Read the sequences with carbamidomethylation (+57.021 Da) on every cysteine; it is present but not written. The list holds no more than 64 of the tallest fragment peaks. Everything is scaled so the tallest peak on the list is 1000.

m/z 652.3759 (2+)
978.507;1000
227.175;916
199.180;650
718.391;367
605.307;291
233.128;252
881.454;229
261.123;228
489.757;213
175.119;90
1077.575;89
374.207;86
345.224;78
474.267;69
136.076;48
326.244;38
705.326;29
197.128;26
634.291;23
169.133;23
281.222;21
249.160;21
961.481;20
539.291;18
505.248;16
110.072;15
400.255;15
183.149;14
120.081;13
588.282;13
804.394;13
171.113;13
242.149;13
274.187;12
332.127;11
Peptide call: LLVPYIMEAVR
Match confidence: very high, 99%
Theoretical neutral mass: 1302.7370 Da; Error: +0.2 ppm; Bonds covered: 9 of 10; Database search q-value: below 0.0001; Taxon: Dicentrarchus labrax
Ions assigned:
136.076: immonium Y
169.133: internal VP-CO
171.113: internal AV
175.119: y(1)+
197.128: internal VP
199.180: a(2)+
227.175: b(2)+
233.128: internal PY-CO
261.123: internal PY
274.187: y(2)+
326.244: b(3)+
332.127: internal MEA
345.224: y(3)+
374.207: internal PYI
474.267: y(4)+
489.757: y(8)++
505.248: internal PYIM
539.291: y(9)++
588.282: y(5)-NH3+
605.307: y(5)+
634.291: internal PYIME
705.326: internal PYIMEA
718.391: y(6)+
881.454: y(7)+
961.481: y(8)-NH3+
978.507: y(8)+
1077.575: y(9)+

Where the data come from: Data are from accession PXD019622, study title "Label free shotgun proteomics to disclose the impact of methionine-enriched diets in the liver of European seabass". The sample analysed here came from Dicentrarchus labrax. Sample conditions: material: liver; time: 85 days of feeding. Digest: trypsin. The instrument used was Q Exactive.